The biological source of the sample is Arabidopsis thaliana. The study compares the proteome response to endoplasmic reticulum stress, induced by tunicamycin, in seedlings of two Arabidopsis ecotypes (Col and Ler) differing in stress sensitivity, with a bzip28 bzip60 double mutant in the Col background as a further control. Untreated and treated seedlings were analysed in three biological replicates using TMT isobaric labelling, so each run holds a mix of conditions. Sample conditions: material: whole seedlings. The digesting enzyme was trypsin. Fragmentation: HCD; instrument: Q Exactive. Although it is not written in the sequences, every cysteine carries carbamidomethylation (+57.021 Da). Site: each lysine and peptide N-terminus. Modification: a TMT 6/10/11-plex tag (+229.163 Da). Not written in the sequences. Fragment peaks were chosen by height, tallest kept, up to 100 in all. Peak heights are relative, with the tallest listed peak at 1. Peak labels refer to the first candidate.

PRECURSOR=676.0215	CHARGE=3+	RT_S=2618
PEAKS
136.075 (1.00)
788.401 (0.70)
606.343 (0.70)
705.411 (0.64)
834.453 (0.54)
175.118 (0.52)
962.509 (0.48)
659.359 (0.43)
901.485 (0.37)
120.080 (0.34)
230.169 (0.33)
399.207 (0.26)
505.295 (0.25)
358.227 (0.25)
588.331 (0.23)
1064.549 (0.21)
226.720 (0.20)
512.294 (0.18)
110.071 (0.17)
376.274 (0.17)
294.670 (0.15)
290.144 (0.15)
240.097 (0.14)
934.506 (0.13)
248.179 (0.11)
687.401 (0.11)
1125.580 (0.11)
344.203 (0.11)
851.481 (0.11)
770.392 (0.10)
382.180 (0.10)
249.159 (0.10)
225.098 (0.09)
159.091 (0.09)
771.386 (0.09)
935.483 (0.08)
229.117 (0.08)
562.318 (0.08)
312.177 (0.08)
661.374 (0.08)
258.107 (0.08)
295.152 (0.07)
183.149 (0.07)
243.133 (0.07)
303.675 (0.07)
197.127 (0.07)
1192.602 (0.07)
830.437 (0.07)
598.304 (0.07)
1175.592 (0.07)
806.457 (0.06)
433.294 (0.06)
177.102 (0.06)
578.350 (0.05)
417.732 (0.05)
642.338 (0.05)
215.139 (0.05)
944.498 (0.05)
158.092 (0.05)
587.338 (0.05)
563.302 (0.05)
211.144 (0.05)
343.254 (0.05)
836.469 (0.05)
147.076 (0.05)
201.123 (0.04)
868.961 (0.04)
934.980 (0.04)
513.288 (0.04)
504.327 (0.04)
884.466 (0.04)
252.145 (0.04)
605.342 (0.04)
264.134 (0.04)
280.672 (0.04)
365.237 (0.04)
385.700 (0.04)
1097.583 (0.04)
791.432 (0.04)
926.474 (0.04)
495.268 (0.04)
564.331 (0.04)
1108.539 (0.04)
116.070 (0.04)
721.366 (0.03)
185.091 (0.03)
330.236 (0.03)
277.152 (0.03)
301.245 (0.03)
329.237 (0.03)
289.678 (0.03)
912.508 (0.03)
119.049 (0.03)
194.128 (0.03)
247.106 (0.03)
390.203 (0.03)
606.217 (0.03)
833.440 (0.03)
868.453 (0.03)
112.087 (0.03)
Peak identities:
| m/z | ion |
|---|---|
| 175.118 | y1+ |
| 312.177 | y2+ |
| 399.207 | y3+ |
| 512.294 | y4+ |
| 659.359 | y5+ |
| 788.401 | y6+ |
| 901.485 | y7+ |
| 1064.549 | y8+ |
| 1192.602 | y9+ |
| 358.227 | b1+ |
| 505.295 | b2+ |
| 606.343 | b3+ |
| 705.411 | b4+ |
| 834.453 | b5+ |
| 962.509 | b6+ |
| 1125.580 | b7+ |
| 926.474 | b13++ |
| 158.092 | y1-NH3+ |
| 295.152 | y2-NH3+ |
| 382.180 | y3-NH3+ |
| 495.268 | y4-NH3+ |
| 642.338 | y5-NH3+ |
| 770.392 | y6-H2O+ |
| 385.700 | y6-H2O++ |
| 884.466 | y7-NH3+ |
| 588.331 | b3-H2O+ |
| 687.401 | b4-H2O+ |
| 944.498 | b6-H2O+ |
| 1108.539 | b7-NH3+ |
| 330.236 | a1+ |
| 578.350 | a3+ |
| 806.457 | a5+ |
| 934.506 | a6+ |
| 1097.583 | a7+ |
| 201.123 | TV internal |
| 215.139 | IE-CO internal |
| 225.098 | SH internal |
| 229.117 | VE internal |
| 240.097 | EQ-H2O internal |
| 243.133 | IE internal |
| 249.159 | YI-CO internal |
| 258.107 | EQ internal |
| 277.152 | YI internal |
| 390.203 | IEF internal |
| 110.071 | immonium H |
| 112.087 | immonium R-NH3 |
| 120.080 | immonium F |
| 136.075 | immonium Y |
| 230.169 | whole tag |
| 513.288 | y4+ M+1 |
| 771.386 | y6-H2O+ M+1 |
Best match: QFTVEQYIEFLSHR (firm, 99%)
Modifications: only the fixed ones
Calculated mass: 2025.0523 Da
Mass error: -4.7 ppm
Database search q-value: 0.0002
Observed mass: 2025.043 Da
Order not shown by the fragments: none